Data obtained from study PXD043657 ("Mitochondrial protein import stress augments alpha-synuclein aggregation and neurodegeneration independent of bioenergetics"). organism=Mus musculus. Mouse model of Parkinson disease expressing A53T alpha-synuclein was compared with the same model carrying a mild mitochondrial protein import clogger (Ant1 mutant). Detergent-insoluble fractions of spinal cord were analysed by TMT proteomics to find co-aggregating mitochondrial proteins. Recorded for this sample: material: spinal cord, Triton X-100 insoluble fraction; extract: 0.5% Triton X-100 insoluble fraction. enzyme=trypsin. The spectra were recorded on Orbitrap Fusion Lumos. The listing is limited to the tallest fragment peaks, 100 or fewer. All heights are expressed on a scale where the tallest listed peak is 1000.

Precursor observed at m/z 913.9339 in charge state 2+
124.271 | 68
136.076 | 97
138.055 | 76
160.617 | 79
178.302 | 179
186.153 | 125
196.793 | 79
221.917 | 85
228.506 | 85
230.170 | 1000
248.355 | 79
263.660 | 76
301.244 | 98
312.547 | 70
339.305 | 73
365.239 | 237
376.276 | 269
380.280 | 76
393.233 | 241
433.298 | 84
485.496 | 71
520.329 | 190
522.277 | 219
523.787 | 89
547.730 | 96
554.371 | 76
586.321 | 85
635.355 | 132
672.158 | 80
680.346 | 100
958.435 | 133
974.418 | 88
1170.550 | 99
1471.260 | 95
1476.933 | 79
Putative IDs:
1. [TMT6plex]-YEASYDM[Oxidation]SDSGK[TMT6plex] | 99%
Elemental formula: C72[13C]8H121N15[15N]2O29S | Explained intensity: 58% | Cleavages seen: 8 of 11 | From protein: ATP-dependent 6-phosphofructokinase, platelet type (Pfkp, Q9WUA3) | Protein positions: 763-774 | Order taken from the database: A3-S4, Y5-D6, M7-S8
Annotated peaks:
ion	m/z
whole tag	230.170
y1+	376.276
b1+	393.233
a1+	365.239
b2+	522.277
y3+	520.329
b6+	958.435
y4+	635.355
b4+	680.346
y9-CH4SO+	1170.550
Y immonium	136.076
y2+	433.298